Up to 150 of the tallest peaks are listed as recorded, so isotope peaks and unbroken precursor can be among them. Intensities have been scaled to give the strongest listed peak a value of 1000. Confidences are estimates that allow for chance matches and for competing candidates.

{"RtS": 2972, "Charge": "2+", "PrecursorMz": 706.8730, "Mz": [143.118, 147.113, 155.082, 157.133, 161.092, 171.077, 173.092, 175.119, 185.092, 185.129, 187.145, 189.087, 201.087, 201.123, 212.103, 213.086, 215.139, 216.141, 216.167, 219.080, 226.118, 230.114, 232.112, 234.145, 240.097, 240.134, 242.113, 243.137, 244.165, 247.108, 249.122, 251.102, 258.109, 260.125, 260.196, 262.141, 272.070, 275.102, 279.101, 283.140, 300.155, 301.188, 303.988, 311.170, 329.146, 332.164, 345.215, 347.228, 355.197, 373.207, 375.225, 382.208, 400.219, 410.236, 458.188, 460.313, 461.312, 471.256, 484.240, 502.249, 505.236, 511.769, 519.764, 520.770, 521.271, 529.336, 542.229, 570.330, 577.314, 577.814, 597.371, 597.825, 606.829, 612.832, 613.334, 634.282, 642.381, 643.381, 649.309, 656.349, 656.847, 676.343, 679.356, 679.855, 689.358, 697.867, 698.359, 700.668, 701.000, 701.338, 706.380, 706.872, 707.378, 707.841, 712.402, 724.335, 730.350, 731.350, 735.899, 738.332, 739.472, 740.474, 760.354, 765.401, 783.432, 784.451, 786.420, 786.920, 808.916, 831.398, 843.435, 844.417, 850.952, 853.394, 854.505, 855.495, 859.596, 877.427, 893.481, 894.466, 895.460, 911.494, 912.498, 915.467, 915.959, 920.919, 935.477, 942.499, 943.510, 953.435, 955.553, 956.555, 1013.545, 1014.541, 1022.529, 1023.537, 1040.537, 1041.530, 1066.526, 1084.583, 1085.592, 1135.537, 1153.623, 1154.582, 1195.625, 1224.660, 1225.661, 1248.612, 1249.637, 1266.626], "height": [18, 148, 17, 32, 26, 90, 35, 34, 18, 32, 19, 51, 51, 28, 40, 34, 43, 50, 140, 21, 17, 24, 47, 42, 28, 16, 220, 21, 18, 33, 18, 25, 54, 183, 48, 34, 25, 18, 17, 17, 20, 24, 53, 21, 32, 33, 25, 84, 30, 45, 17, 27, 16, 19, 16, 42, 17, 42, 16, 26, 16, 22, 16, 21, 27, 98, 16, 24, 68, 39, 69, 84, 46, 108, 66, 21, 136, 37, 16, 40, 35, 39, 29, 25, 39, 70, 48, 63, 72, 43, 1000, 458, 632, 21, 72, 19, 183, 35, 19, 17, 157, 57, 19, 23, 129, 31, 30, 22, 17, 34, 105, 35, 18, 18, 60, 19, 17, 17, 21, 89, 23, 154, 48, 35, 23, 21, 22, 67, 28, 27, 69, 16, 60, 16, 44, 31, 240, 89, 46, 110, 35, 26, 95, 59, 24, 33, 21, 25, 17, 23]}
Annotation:
147.11,y1
260.20,y2
347.23,y3
460.31,y4
597.37,y5
712.40,y6
783.43,y7
911.49,y8
1040.54,y9
520.77,y9++
1153.62,y10
577.31,y10++
1224.66,y11
612.83,y11++
656.35,y12++
189.09,b2
260.13,b3
373.21,b4
502.25,b5
701.34,b7
953.44,b9
1066.53,b10
1266.63,b12
893.48,y8-H2O
894.47,y8-NH3
1022.53,y9-H2O
511.77,y9-H2O++
171.08,b2-H2O
242.11,b3-H2O
355.20,b4-H2O
484.24,b5-H2O
1135.54,b11-H2O
1248.61,b12-H2O
161.09,a2
345.22,a4
697.87,parent-H2O++
698.36,parent-NH3++
706.87,parent++
157.13,int. AL-CO
185.13,int. AL
201.12,int. LS
230.11,int. EQ-CO
240.10,int. EQ-H2O
258.11,int. EQ
329.15,int. EQA
461.31,y4 isotope
521.27,y9++ isotope
577.81,y10++ isotope
613.33,y11++ isotope
656.85,y12++ isotope
707.38,parent++ isotope
912.50,y8 isotope
1023.54,y9-H2O isotope
1225.66,y11 isotope
Best hit: TSALEQADHLSIK (prob. 99%)
Chemical formula: C60H101N17O22; Mass error: +0.5 ppm; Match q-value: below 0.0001; Protein match: Golgin A4 (GOLGA4, A0A3Q1N365); Taxon: Bos taurus; Precursor neutral mass: 1411.731 Da; Residues whose order the peaks leave open: none

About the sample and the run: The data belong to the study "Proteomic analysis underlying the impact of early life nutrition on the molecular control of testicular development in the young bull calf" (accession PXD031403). The sample was taken from Bos taurus. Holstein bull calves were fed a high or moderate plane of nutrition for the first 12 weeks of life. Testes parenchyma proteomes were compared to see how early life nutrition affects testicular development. Sample conditions: material: testes parenchyma. Protease: trypsin. Instrument: Q Exactive; fragmentation: HCD.